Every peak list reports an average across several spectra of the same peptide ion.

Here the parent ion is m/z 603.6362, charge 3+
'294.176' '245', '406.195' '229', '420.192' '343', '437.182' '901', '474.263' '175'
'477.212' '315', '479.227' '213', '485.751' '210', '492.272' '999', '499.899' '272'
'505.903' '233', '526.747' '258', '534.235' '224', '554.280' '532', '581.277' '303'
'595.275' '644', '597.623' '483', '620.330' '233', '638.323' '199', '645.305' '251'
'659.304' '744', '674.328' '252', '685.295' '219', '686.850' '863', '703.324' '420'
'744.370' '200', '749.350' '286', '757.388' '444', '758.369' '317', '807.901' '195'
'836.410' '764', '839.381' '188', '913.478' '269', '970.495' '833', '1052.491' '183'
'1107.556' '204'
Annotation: y2 +FK at 294.176; y4 +PT at 492.272; y5 +Q at 620.330; y6 +H at 757.388; y8 +GV at 913.478; y9 +G at 970.495; y9++ at 485.751; y10 +H at 1107.556; y10++ at 554.280; y12++ +PA at 638.323; y13++ +P at 686.850; y15++ +QN at 807.901; y16++ +G at 836.410; b4 at 437.182; b5 +P at 534.235; b8 +PAH at 839.381; b8++ at 420.192; b10++ +GG at 477.212; b11 +V at 1052.491; b11++ at 526.747; b12++ +H at 595.275; b13++ +Q at 659.304; y4-H2O at 474.263; b7-NH3 at 685.295; b15-H2O++ at 749.350; p-H2O+++ at 597.623
Candidates, best first:
1) HGQNPPAHGGVHQPTFK (99%)
Modifications: none
Chemical formula: C80H117N27O22
Bonds covered: 12 of 16
Order taken from the database: Q3-N4, P6-A7, P14-T15, F16-K17

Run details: Derived from Zea mays. The experiment used CID for fragmentation.